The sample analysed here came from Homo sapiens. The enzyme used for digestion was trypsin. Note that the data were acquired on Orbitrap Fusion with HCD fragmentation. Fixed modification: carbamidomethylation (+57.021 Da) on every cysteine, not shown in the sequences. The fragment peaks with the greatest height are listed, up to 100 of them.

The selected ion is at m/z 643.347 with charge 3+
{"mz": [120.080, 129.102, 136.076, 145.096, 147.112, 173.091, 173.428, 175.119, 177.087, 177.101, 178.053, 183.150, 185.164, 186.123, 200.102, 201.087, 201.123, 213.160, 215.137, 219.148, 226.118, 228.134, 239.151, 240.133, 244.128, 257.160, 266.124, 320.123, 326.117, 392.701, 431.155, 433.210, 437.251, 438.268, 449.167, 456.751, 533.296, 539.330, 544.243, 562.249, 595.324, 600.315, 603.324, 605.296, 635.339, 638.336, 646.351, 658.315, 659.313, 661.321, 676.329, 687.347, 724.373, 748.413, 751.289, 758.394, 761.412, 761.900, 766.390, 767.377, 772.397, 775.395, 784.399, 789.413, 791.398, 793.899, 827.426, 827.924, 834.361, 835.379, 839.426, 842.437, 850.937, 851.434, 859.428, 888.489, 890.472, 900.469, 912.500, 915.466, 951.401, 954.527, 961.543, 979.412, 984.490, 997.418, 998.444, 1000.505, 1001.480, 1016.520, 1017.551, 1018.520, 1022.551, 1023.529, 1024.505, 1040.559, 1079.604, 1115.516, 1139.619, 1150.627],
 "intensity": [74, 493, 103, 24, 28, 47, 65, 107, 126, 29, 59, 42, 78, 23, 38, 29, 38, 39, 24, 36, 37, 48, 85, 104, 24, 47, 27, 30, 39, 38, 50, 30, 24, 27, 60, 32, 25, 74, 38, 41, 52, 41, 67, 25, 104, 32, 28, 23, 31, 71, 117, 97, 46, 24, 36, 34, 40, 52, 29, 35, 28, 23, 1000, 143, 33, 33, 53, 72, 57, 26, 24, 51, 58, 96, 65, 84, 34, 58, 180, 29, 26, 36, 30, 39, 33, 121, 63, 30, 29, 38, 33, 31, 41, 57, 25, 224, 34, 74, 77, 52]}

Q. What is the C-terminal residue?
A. The residue is arginine (R).

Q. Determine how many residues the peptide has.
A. Residue count: 16.

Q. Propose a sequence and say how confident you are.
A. KVEGFDLVQKPSYYVR (prob. 0.99)

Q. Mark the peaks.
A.
mz,ion
120.080,immonium F
136.076,immonium Y
175.119,y1
185.164,int LV-CO
213.160,int LV
228.134,int VQ
257.160,y2-NH3
320.123,int GFD
392.701,y6^2
433.210,int VEGF
437.251,y3
449.167,int EGFD
456.751,y7^2
600.315,y4
658.315,b6-H2O
659.313,b6-NH3
676.329,b6
687.347,y5
766.390,y6-H2O
767.377,y6-NH3
772.397,b7-NH3
784.399,y6
789.413,b7
827.924,b14^2
850.937,y14^2
851.434,y14^2 M+1
888.489,b8
900.469,y15^2
912.500,y7
1022.551,y8-H2O
1023.529,y8-NH3
1040.559,y8
1139.619,y9

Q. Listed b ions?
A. b6, b7, b8 and b14.